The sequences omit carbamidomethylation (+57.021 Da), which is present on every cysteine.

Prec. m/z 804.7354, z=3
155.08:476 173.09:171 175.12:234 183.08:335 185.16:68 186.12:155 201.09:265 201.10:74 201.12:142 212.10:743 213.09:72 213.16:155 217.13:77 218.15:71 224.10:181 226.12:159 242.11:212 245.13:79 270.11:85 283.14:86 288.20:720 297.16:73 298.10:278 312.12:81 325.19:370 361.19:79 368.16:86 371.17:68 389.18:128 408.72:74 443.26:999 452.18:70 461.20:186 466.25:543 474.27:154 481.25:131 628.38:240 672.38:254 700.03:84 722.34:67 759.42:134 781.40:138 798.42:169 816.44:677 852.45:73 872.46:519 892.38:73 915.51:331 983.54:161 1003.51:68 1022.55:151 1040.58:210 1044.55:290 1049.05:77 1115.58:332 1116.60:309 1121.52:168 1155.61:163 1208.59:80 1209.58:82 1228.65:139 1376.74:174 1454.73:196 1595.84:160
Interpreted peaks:
| m/z | ion |
|---|---|
| 218.15 | y_2 |
| 443.26 | y_4 |
| 628.38 | y_6 |
| 759.42 | y_7 |
| 816.44 | y_8 |
| 408.72 | y_8 2+ |
| 915.51 | y_9 |
| 1044.55 | y_10 |
| 1115.58 | y_11 |
| 1595.84 | y_15 |
| 798.42 | y_15 2+ |
| 1049.05 | y_20 2+ |
| 201.09 | b_2 |
| 201.12 | y_2-NH3 |
| 183.08 | b_2-H2O |
| 298.10 | b_3-H2O |
| 452.18 | b_5-H2O |
| 173.09 | a_2 |
| 224.10 | internal-PGS-H2O |
| 242.11 | internal-PGS |
| 270.11 | internal-DPG |
| 297.16 | internal-PQA |
| 368.16 | internal-GYF |
| 481.25 | internal-FLGY |
Ranked matches:
#1 EADPGSFLGYFLAEVGMGKPQAK (very strong, 99%)
PTMs: none; Chemical formula: C110H166N26O33S; Backbone bonds with an ion: 11 of 22; Taxon: Ruegeria pomeroyi; Observed mass: 2411.184 Da; Residues whose order the peaks leave open: E1-A2, P4-L8, G9-L12, G18-K19, P20-Q21, A22-K23
Probably co-isolated: GLPGAGVDIIELGLPFTDPMADGPTIQLAGQR (4+), giving y_1 175.12, b_4 325.19, y_6 672.38, b_11 1022.55, y_11 1155.61

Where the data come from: The study's record names Alteromonas macleodii and Ruegeria pomeroyi DSS-3. Recorded for this sample: strain: DSS-3; material: cells; medium: acetate. Protein digestion was performed with trypsin. The mass spectrometer used for acquisition was Orbitrap Fusion.